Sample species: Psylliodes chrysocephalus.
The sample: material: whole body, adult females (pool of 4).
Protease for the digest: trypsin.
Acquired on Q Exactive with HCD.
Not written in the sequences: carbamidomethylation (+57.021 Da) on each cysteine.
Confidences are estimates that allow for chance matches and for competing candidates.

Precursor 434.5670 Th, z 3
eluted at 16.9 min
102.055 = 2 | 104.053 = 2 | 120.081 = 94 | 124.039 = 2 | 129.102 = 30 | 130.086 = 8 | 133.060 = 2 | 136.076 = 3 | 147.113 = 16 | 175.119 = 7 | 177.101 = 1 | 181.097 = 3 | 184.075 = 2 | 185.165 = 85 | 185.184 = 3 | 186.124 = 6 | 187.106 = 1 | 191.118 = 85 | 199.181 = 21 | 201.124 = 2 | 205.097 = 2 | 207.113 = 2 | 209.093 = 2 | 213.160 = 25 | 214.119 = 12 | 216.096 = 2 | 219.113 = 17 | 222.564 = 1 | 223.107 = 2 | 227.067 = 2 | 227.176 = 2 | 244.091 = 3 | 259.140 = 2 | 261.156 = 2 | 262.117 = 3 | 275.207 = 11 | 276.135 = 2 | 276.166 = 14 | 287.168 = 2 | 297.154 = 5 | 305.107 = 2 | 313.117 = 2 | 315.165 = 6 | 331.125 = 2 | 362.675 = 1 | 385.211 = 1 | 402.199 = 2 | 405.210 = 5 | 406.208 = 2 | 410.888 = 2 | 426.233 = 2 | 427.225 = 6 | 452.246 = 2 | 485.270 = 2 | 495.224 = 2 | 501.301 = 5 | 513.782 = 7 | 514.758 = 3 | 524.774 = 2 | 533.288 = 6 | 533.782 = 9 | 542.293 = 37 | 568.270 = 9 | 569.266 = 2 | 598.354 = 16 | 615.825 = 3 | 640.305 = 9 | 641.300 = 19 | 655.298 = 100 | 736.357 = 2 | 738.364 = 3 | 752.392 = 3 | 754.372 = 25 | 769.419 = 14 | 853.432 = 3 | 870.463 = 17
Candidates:
1. AFGGVTNGPPEKK [high]
Modified residues: none; Formula: C58H92N16O18; Mass error: +1.2 ppm; Intensity explained: 52%; Protein match: Very long-chain specific acyl-CoA dehydrogenase, mitochondrial (PSYICH_LOCUS4411, A0A9P0CMP5); Residues: 263-275
Identified fragments:
y1 147.11
y2 275.21
y4 501.30
y5 598.35
y7 769.42
y7 2+ 385.21
y8 870.46
y9 2+ 485.27
y10 2+ 513.78
y11 2+ 542.29
y12 2+ 615.83
y12 3+ 410.89
b2 219.11
b3 276.14
y1-H2O 129.10
y1-NH3 130.09
y7-NH3 752.39
y8-NH3 853.43
y8-NH3 2+ 427.23
y11-H2O 2+ 533.29
y11-NH3 2+ 533.78
a2 191.12
internal FG-CO 177.10
internal VT 201.12
internal FG 205.10
internal GGV 214.12
internal TN 216.10
internal FGG 262.12
internal VTN-H2O 297.15
internal VTN 315.17
internal PPEK 452.25
imm(E) 102.06
imm(F) 120.08